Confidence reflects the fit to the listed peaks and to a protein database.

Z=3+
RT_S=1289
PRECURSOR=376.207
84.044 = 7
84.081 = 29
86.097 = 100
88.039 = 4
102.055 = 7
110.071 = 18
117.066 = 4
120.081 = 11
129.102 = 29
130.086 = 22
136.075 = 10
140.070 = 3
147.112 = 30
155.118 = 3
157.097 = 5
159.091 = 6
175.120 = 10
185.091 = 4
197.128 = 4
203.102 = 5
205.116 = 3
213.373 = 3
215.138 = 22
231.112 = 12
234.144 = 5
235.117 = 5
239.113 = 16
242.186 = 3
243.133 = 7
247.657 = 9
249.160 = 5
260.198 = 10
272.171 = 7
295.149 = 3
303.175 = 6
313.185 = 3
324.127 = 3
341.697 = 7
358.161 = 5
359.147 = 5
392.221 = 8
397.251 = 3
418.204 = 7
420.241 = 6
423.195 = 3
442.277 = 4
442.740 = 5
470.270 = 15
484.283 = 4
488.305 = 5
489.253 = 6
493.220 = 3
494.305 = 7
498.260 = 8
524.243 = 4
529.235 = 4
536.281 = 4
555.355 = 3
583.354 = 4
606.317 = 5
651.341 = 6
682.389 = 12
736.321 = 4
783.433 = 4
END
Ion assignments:
mz,ion
147.112,y1 +K
260.198,y2 +L
488.305,y4 +EV
313.185,y5^2+ +H
682.389,y6 +G
341.697,y6^2+
783.433,y7 +T
392.221,y7^2+
442.740,y8^2+ +T
243.133,b2 +LE
129.102,y1-H2O
130.086,y1-NH3
242.186,y2-H2O
498.260,y9-H2O^2+
215.138,a2
185.091,TT-H2O internal
203.102,TT internal
324.127,GHE internal
423.195,GHEV internal
84.044,imm(E-H2O)
84.081,imm(K-NH3)
86.097,imm(L/I)
102.055,imm(E)
110.071,imm(H)
Best match: LETTGHEVLK, 0.99
Molecular formula: C49H83N13O17
Intensity explained: 60%
Cleavages seen: 7 of 9
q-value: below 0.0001
Neutral mass: 1125.599 Da

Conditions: Sample: Maribacter sp. MAR_2009_72. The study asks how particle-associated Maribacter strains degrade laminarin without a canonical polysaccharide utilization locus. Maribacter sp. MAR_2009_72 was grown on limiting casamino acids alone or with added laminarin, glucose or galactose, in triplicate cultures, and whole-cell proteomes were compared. Digestion was done with trypsin. These are HCD spectra acquired on Q Exactive HF.